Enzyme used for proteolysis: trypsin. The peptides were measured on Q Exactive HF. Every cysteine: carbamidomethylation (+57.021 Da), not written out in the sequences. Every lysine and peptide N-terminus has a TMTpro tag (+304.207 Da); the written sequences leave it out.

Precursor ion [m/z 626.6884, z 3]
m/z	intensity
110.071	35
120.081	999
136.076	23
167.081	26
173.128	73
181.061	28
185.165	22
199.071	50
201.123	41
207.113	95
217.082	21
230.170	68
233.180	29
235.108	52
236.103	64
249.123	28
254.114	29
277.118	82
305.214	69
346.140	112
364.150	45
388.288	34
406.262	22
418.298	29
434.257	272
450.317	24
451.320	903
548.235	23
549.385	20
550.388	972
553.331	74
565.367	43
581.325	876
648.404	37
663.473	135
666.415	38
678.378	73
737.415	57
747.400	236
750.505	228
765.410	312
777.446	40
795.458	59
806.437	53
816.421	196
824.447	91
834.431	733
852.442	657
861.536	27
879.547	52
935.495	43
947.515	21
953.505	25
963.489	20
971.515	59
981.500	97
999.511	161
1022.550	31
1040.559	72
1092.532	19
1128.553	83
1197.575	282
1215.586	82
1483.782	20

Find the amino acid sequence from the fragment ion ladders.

The 3+ precursor at m/z 626.6884 corresponds to a neutral mass of 1877.043 Da.

y ions: C-terminus first, starting mass water plus a proton (19.018):
y1 451.320: +432.302 = K(+304.21)
y2 550.388: +99.068 = V
y3 663.473: +113.085 = L/I
y4 750.505: +87.032 = S
y5 879.547: +129.042 = E
What remains between the final y ion and the whole peptide (MH+)? 998.50 = an unread stretch

b ions, from the N-terminus, starting at a proton (1.007):
b1 434.257: +433.250 = E with the terminal +304.21
b2 581.325: +147.068 = F
b3 678.378: +97.053 = P
b4 765.410: +87.032 = S
b5 852.442: +87.032 = S
b6 999.511: +147.069 = F
b7 1128.553: +129.042 = E
b8 1215.586: +87.033 = S
Beyond the last b ion, up to the whole peptide (MH+, less water): 644.45 = an unread stretch

Match: EFPSSFESLVK, calculated mass 1877.043 Da. Caveat: nothing in these steps tells L from I.

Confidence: very strong
Peak annotations:
y1 451.320
y2 550.388
y3 663.473
y4 750.505
y5 879.547
b1 434.257
b2 581.325
b3 678.378
b4 765.410
b5 852.442
b6 999.511
b7 1128.553
b8 1215.586
y5-H2O 861.536
b4-H2O 747.400
b5-H2O 834.431
b6-H2O 981.500
b8-H2O 1197.575
a1 406.262
a2 553.331
a4 737.415
a5 824.447
a6 971.515
internal-SL-CO 173.128
internal-ES-H2O 199.071
internal-SL 201.123
internal-SF-CO 207.113
internal-ES 217.082
internal-SF 235.108
internal-FE-CO 249.123
internal-FE 277.118
internal-SFE-H2O 346.140
internal-SFE 364.150
internal-PSSFE 548.235
immonium F 120.081
whole tag 305.214